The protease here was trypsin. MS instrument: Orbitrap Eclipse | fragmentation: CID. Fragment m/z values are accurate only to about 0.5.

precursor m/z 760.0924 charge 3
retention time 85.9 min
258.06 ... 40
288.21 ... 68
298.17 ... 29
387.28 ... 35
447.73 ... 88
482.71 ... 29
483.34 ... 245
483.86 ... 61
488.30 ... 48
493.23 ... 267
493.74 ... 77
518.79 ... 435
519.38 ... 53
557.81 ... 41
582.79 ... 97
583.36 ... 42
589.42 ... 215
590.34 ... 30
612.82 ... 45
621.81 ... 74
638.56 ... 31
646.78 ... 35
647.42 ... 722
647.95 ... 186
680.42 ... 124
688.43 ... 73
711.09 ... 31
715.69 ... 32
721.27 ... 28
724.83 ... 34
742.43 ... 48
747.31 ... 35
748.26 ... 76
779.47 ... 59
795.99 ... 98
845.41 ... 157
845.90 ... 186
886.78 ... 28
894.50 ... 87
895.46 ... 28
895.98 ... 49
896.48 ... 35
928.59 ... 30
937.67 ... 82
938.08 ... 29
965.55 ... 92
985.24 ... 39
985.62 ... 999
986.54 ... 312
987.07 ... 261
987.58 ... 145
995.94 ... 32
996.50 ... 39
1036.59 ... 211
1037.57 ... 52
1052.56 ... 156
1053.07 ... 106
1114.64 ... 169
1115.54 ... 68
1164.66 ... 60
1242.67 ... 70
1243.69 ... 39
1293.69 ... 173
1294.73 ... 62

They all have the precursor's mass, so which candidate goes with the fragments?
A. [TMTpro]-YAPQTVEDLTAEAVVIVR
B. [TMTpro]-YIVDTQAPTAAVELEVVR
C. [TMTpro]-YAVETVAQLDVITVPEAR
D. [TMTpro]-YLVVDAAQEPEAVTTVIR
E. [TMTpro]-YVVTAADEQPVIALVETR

D
Ion matches (b and y): 1 for A, 6 for B, 1 for C, 18 for D and 2 for E.

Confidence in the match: 99%
Ion assignments: y2 = 288.21, y3 = 387.28, y4 = 488.30, y5 = 589.42, y6 = 688.43, y9 = 985.62, y9 2+ = 493.23, y10 = 1114.64, y10 2+ = 557.81, y11 = 1242.67, y11 2+ = 621.81, b3 = 680.42, b4 = 779.47, b5 = 894.50, b5 2+ = 447.73, b6 = 965.55, b6 2+ = 483.34, b7 = 1036.59, b7 2+ = 518.79, b8 = 1164.66, b8 2+ = 582.79, b9 = 1293.69, b9 2+ = 647.42, b12 2+ = 795.99, b13 2+ = 845.90, b14 2+ = 895.98, b16 2+ = 995.94, b17 2+ = 1052.56, y7-NH3 = 742.43, y11-H2O 2+ = 612.82, b15-H2O 2+ = 937.67, b16-H2O 2+ = 987.07, y5 iso1 = 590.34, b5 iso1 = 895.46, y9 iso1 = 986.54, b7 iso1 = 1037.57, y10 iso1 = 1115.54, y11 iso1 = 1243.69, b9 iso1 = 1294.73